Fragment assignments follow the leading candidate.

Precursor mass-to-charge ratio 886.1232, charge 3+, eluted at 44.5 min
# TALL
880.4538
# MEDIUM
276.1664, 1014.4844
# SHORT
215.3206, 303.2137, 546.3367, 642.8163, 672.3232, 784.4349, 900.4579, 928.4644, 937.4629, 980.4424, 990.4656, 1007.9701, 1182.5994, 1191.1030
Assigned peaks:
m/z 276.17: y2 +TR
m/z 990.47: y8
m/z 784.43: b7
m/z 1014.48: b9 +DD
m/z 642.82: b11^2+ +NR
m/z 1191.10: b20^2+
m/z 928.46: y15-17^2+
m/z 1182.60: b20-17^2+
m/z 880.45: prec-17^3+
Possible identities:
1. LNGTLREDDNRILRPWQSSETR: 60%
2. none of these: 40%
Observed mass: 2655.348 Da

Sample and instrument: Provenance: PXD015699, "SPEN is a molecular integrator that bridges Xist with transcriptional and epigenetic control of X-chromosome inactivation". Sample source (organism): Mus musculus. Sample conditions: material: nuclear extract; extract: GFP-trap immunoprecipitate. The protein sample was treated with trypsin for digestion. Mass spectrometer: Q Exactive HF-X. Fragmentation method: HCD.